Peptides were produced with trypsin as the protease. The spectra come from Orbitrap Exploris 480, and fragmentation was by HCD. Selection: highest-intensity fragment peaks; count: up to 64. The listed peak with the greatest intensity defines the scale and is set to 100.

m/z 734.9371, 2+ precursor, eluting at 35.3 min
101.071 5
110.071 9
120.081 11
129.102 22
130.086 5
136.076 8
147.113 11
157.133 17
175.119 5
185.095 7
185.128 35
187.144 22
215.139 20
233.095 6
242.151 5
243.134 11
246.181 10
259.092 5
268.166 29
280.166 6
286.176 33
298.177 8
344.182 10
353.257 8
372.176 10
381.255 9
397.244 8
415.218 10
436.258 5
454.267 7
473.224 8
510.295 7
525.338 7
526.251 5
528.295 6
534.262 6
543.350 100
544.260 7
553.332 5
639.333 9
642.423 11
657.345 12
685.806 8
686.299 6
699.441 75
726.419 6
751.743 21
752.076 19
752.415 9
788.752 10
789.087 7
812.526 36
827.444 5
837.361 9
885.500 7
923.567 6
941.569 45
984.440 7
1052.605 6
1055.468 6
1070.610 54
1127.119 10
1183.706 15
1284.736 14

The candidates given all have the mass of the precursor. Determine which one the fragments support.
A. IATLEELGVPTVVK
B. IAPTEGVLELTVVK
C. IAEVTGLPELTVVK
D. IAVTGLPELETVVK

The answer is A.

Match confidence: 99%
Matched peaks:
129.10	y(1)-H2O
130.09	y(1)-NH3
147.11	y(1)
157.13	a(2)
185.13	b(2)
187.14	int TL-CO
215.14	int TL
243.13	int LE
246.18	y(2)
259.09	int EE
268.17	b(3)-H2O
280.17	int VPT-H2O
286.18	b(3)
298.18	int VPT
344.18	int TLE
372.18	int LEE
381.26	b(4)-H2O
397.24	int VPTV
415.22	int ATLE
473.22	int TLEE
510.30	b(5)-H2O
525.34	y(5)-H2O
543.35	y(5)
639.33	b(6)-H2O
642.42	y(6)
657.35	b(6)
699.44	y(7)
726.42	precursor-NH3++
752.42	b(7)-H2O
812.53	y(8)
827.44	b(8)
941.57	y(9)
1052.61	y(10)-H2O
1070.61	y(10)
1183.71	y(11)
1284.74	y(12)